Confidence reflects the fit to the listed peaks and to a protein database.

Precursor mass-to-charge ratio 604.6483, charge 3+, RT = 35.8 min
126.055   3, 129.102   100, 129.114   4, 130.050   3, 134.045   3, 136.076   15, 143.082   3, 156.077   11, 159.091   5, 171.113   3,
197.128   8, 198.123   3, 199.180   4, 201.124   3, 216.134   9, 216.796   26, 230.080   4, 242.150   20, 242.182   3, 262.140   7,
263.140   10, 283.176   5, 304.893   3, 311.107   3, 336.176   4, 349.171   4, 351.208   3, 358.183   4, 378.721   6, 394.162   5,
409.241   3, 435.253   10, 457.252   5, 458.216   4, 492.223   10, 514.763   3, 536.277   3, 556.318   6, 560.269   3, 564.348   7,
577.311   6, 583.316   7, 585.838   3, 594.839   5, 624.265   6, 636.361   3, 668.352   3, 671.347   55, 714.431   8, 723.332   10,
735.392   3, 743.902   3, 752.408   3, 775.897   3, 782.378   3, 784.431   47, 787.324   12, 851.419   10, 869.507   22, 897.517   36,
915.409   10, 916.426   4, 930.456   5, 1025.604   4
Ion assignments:
129.11  immonium R
134.05  y1
136.08  immonium Y
198.12  SK-H2O internal
216.13  SK internal
262.14  y2
311.11  YM(ox) internal
336.18  b6++
349.17  y3
358.18  b3
394.16  y6++
457.25  b4
458.22  y7++
514.76  y8++
556.32  b5
560.27  y5-CH4SO
583.32  parent-CH4SO+++
585.84  b10-H2O++
594.84  b10++
624.27  y5
668.35  b11++
671.35  b6
723.33  y6-CH4SO
775.90  b13++
784.43  b7
787.32  y6
851.42  y7-CH4SO
897.52  b8
915.41  y7
1025.60  b9
Ranked matches:
- SNRVVDLIKYM(ox)QSKD | 0.99
Share of listed intensity explained: 48% | Bonds covered: 12 of 14 | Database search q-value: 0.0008 | Protein: Glyceraldehyde-3-phosphate dehydrogenase (HERILL_LOCUS2364, A0A411NQF0) | Stretches of unproven order: S1-R3

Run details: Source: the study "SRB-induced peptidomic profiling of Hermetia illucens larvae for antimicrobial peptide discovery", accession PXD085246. The origin of the sample is Hermetia illucens. Sample details: material: whole larvae; time: fifth-instar larvae, 24 h after challenge; treatment: untreated control; extract: 8 M urea lysate, ultrafiltration filtrate (peptides). The peptides were not produced by a protease digestion step. Which instrument and fragmentation? Q Exactive HF-X and HCD.